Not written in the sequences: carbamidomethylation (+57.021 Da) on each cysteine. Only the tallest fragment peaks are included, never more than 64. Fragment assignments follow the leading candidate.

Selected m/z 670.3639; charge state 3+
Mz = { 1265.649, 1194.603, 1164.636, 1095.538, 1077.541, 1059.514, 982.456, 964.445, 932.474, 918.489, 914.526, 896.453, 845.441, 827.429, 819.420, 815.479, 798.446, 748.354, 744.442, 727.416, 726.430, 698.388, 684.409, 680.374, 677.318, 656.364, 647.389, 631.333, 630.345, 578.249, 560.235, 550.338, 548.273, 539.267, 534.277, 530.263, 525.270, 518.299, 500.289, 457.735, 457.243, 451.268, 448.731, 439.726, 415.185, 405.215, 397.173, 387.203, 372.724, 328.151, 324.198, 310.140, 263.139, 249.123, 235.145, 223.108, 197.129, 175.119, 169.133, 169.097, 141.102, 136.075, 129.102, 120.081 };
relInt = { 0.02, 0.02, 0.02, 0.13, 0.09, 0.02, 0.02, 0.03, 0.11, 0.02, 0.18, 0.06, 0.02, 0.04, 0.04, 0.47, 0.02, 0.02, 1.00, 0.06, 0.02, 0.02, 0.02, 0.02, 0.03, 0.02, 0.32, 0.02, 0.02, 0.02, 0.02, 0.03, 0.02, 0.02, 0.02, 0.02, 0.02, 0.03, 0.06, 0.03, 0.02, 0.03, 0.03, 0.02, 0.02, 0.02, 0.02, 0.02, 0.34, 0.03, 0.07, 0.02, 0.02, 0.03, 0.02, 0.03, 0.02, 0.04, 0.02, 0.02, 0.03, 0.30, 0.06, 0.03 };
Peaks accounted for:
| m/z | ion |
|---|---|
| 175.12 | y(1) |
| 451.27 | y(3) |
| 550.34 | y(4) |
| 647.39 | y(5) |
| 324.20 | y(5)++ |
| 744.44 | y(6) |
| 372.72 | y(6)++ |
| 815.48 | y(7) |
| 1164.64 | y(10) |
| 405.22 | b(3) |
| 518.30 | b(4) |
| 845.44 | b(7) |
| 932.47 | b(8) |
| 1095.54 | b(9) |
| 548.27 | b(9)++ |
| 1194.60 | b(10) |
| 1265.65 | b(11) |
| 727.42 | y(6)-NH3 |
| 798.45 | y(7)-NH3 |
| 387.20 | b(3)-H2O |
| 500.29 | b(4)-H2O |
| 698.39 | b(6)-H2O |
| 827.43 | b(7)-H2O |
| 457.74 | b(8)-H2O++ |
| 539.27 | b(9)-H2O++ |
| 249.12 | a(2) |
| 141.10 | int(AP-CO) |
| 169.10 | int(AP) |
| 169.13 | int(PV-CO) |
| 197.13 | int(PV) |
| 235.15 | int(YV-CO) |
| 263.14 | int(YV) |
| 310.14 | int(PTE-H2O) |
| 328.15 | int(PTE) |
| 415.19 | int(PTES) |
| 457.24 | int(PPVY) |
| 578.25 | int(PTESY) |
| 677.32 | int(PTESYV) |
| 120.08 | F immonium |
| 136.08 | Y immonium |
Putative IDs:
1. EFKLPTESYVAPPVYIR	99%
Calculated monoisotopic mass: 2008.0670 Da | From protein: Inner membrane complex protein 20 (TGME49_271930, S8EYN9) | Position in protein: 197-213 | Species: Toxoplasma gondii | Neutral mass: 2008.070 Da

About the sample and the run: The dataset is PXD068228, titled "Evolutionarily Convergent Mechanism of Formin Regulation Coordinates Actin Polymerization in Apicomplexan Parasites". The sample was sourced from Toxoplasma gondii ME49. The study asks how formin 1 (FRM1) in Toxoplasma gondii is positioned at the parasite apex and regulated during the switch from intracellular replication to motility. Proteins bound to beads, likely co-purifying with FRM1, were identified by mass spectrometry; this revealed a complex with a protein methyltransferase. Sample conditions: strain: ME49; extract: in-gel tryptic digest. Proteolysis was carried out with trypsin. The measurements were made on Orbitrap Eclipse.